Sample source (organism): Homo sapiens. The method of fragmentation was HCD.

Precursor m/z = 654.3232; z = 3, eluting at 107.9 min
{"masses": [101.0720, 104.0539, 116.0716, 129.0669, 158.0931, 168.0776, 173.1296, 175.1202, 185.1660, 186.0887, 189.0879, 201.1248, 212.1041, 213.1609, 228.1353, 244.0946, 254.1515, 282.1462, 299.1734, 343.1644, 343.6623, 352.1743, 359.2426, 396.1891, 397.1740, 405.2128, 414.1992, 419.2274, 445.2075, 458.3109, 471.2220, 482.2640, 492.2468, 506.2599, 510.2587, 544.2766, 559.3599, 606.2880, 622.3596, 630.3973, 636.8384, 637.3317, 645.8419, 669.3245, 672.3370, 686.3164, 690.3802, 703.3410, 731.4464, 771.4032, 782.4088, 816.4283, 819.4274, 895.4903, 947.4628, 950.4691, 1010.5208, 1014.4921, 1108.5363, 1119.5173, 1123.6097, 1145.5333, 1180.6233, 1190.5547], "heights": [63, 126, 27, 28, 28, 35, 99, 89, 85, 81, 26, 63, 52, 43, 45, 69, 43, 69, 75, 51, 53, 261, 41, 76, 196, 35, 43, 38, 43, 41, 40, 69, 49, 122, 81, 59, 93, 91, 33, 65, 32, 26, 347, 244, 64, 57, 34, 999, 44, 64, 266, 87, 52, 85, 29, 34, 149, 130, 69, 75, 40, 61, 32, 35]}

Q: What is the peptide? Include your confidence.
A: {"STGAQVQVAGDMLPNSTER": "99%"}

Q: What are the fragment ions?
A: 175.1202 is y1 | 405.2128 is y3 | 492.2468 is y4 | 606.2880 is y5 | 703.3410 is y6 | 352.1743 is y6^2+ | 816.4283 is y7 | 947.4628 is y8 | 1119.5173 is y10 | 1190.5547 is y11 | 189.0879 is b2 | 445.2075 is b5 | 544.2766 is b6 | 672.3370 is b7 | 771.4032 is b8 | 1014.4921 is b11 | 1145.5333 is b12 | 158.0931 is y1-17 | 686.3164 is y6-17 | 343.6623 is y6-17^2+ | 129.0669 is int(GA) | 212.1041 is int(PN) | 228.1353 is int(QV) | 244.0946 is int(AGD) | 343.1644 is int(VAGD) | 101.0720 is immonium Q | 104.0539 is immonium M
Probably mixed in: QGIDILYSGSQK [z=2] - 186.0887 is b2 | 299.1734 is b3 | 414.1992 is b4 | 419.2274 is y4 | 506.2599 is y5 | 669.3245 is y6 | 782.4088 is y7 | 895.4903 is y8 | 1010.5208 is y9 | 1123.6097 is y10 | 1180.6233 is y11